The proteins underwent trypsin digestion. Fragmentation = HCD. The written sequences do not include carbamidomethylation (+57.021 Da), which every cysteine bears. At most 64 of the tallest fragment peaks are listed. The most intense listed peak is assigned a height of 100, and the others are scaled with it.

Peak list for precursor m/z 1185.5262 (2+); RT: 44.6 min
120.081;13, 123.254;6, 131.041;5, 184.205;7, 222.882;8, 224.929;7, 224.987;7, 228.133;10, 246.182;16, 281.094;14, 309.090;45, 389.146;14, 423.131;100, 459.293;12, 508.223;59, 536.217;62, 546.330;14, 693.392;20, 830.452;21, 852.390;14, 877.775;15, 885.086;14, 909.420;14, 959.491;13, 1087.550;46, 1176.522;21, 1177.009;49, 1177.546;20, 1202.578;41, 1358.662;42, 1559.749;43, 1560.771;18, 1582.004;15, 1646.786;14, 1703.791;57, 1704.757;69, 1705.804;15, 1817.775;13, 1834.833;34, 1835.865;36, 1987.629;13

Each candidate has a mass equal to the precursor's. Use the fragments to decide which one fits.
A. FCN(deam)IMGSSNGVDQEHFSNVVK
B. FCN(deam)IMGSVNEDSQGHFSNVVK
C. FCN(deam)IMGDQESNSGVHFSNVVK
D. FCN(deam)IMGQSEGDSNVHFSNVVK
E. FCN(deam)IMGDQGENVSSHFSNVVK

The peptide is FCN(deam)IMGSSNGVDQEHFSNVVK (A). Ion matches (b and y): 16 for A, 12 for B, 11 for C, 11 for D and 11 for E.

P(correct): 99%
Fragment assignments:
mz,ion
246.182,y2
459.293,y4
546.330,y5
693.392,y6
830.452,y7
959.491,y8
1087.550,y9
1202.578,y10
1358.662,y12
1559.749,y14
1646.786,y15
1703.791,y16
852.390,y16^2
1834.833,y17
423.131,b3
536.217,b4
909.420,y17-NH3^2
508.223,a4
1176.522,precursor-H2O^2
1177.009,precursor-NH3^2
389.146,CN(deam)I internal
120.081,imm F